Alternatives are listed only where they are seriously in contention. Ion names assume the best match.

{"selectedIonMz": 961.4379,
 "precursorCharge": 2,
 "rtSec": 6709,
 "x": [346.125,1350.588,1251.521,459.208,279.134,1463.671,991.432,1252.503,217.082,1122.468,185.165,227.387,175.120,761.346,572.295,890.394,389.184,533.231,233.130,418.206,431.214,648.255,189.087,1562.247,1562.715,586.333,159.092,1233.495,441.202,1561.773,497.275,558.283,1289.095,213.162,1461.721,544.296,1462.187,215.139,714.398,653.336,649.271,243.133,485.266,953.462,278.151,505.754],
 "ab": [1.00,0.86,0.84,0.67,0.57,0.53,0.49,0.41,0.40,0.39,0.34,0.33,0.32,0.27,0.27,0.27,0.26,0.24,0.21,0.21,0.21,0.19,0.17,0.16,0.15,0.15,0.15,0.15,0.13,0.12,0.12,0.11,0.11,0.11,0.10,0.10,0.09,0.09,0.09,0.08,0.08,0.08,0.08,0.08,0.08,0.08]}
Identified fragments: 175.12 y1 +R | 418.21 y3 +QD | 533.23 y4 +D | 648.26 y5 +D | 761.35 y6 +L | 890.39 y7 +E | 991.43 y8 +T | 1122.47 y9 +M | 1251.52 y10 +E | 1350.59 y11 +V | 1463.67 y12 +I | 217.08 b2 +SE | 346.13 b3 +E | 459.21 b4 +I | 572.30 b5 +I | 1233.50 y10-18 | 441.20 b4-18 | 189.09 a2 | 431.21 a4 | 544.30 a5 | 185.17 internal IV-28 | 213.16 internal IV | 215.14 internal EI-28 | 243.13 internal EI
Best hit: SEEIIVEMTELDDQDR (confidence 99%)
Modified residues: none; Mass error: -0.5 ppm; Matched intensity: 70%; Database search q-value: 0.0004; Protein match: Bifunctional protein PyrR (pyrR, Q04K45); Location: 151-166; Taxon: Streptococcus pneumoniae; Measured neutral mass: 1920.861 Da; Residues whose order the peaks leave open: S1-E2, Q14-D15

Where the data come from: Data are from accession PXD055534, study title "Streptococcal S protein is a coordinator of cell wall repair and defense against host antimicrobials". Source organism: Streptococcus pneumoniae D39. Sample details: strain: D39; material: cell lysate; medium: C+Y medium; time: exponential phase (OD600 0.2); extract: GFP-Trap pull-down. The digesting enzyme was trypsin. The measurements were made on Orbitrap Exploris 480.